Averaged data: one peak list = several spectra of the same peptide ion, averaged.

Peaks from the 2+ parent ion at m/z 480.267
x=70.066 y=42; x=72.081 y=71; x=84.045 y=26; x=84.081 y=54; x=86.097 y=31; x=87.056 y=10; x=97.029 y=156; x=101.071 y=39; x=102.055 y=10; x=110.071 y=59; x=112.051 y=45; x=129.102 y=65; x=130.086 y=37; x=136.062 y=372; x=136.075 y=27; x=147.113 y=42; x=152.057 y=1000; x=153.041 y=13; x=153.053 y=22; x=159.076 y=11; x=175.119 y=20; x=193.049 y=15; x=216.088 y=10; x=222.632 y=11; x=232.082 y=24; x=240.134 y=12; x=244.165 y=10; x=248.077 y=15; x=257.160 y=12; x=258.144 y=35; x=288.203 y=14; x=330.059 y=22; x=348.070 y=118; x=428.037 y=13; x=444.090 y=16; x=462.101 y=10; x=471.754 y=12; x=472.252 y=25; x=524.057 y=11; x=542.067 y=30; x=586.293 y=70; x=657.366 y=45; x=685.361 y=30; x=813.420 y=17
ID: RDSINVQK
P(correct): 90%
Modifications: none
Elemental formula: C39H70N14O14
Matched intensity: 23%
Bond coverage: 4 of 7
Residues the ladder does not order: R1-I4
Assignments: 72.081 -> V immonium | 84.045 -> Q-NH3 immonium | 84.081 -> K-NH3 immonium | 86.097 -> L/I immonium | 87.056 -> N immonium | 101.071 -> Q immonium | 129.102 -> y1-H2O | 130.086 -> y1-NH3 | 147.113 -> y1 | 257.160 -> y2-H2O | 258.144 -> y2-NH3 | 471.754 -> prec-NH3^2+ | 472.252 -> b4 | 586.293 -> b5 | 657.366 -> a6 | 685.361 -> b6 | 813.420 -> b7

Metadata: The sample is from Escherichia coli. Note that fragmentation was by HCD.